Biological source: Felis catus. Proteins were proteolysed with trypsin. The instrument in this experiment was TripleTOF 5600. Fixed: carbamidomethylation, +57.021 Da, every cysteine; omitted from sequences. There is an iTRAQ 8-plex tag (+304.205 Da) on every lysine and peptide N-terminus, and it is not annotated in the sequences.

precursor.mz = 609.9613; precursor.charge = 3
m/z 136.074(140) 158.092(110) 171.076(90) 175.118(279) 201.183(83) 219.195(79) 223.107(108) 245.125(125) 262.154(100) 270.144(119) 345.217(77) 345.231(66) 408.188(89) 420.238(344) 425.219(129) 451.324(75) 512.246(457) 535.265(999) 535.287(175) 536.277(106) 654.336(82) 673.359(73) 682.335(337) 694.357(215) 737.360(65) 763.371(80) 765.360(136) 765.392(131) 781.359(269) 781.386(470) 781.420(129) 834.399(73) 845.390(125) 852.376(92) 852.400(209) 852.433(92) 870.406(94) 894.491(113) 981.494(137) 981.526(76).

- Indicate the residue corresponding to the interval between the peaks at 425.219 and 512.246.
  Here the gap is 87.027, a match for serine (S) with its residue mass of 87.032.

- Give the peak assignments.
  - y1, 175.118
- y2, 262.154
- y3, 425.219
- y4, 512.246
- y7, 845.390
- b1, 420.238
- b2, 535.265
- b3, 682.335
- b5, 870.406
- y1-NH3, 158.092
- y2-NH3, 245.125
- y3-NH3, 408.188
- y7-CH4SO, 781.386
- y9-CH4SO, 981.494
- b4-H2O, 765.360
- b5-H2O, 852.400
- a3, 654.336
- immonium Y, 136.074

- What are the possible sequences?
  DDFTSLSM[+15.9949]VSYSR, probability 99%

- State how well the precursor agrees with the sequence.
  From the calculated m/z, 609.9627, an error of -2.3 ppm follows.

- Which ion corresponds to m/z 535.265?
  Ion: b2. m/z: 535.265. Corresponds to the first 2 residues (DD), charge 1+.

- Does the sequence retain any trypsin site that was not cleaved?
  Count: 0.